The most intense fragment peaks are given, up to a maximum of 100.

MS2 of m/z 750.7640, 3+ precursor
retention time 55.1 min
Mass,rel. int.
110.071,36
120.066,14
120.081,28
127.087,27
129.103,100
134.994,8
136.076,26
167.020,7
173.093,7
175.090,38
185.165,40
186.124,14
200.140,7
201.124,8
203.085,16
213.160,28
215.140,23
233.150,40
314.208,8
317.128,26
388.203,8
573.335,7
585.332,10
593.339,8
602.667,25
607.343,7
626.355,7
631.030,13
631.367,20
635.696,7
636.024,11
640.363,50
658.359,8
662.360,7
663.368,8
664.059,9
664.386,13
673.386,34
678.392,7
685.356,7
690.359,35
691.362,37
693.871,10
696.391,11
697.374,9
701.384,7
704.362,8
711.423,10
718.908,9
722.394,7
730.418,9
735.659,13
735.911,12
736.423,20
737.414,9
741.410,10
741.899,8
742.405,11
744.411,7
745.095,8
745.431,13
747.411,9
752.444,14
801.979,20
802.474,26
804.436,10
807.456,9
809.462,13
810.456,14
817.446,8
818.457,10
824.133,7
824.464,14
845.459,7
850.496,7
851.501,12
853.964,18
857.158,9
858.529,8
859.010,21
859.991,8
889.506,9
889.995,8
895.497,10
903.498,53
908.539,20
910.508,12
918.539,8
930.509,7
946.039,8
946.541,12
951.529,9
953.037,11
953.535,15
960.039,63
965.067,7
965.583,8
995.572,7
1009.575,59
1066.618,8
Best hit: AMNVGKARGFFKKGDVVIVLT
Estimated confidence: good, 90%
Theoretical neutral mass: 2249.2718 Da
Precursor error: -0.7 ppm
Share of listed intensity explained: 26%
Bonds covered: 8 of 20
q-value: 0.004
Source protein: Pyruvate kinase PKM (PKM, P14618)
Protein positions: 493-513
Organism: Homo sapiens
Measured neutral mass: 2249.270 Da
Order not shown by the fragments: A1-M2, V4-D15
Fragment matches:
b18 2+: 960.039
b19 2+: 1009.575
b17 2+: 903.498
y2: 233.150
a2: 175.090
imm. F: 120.081
b3: 317.128
y2-H2O: 215.140
b16 2+: 853.964
b2: 203.085
y1: 120.066
p-NH3 3+ 13C: 745.431
b15 2+: 804.436
b18-NH3 2+: 951.529
y3-H2O: 314.208
p-NH3 3+: 745.095

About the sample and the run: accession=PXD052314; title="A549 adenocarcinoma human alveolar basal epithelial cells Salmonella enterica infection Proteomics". The study covers Escherichia coli and Homo sapiens. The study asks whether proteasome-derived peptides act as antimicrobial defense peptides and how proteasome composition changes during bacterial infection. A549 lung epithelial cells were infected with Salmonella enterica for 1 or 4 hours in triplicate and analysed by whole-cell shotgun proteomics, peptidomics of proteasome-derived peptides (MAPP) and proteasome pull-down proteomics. Sample conditions: strain: A549; material: cells. Prep note: protease digestion skipped. Fragmentation was carried out by HCD, with Orbitrap Exploris 480 as the instrument.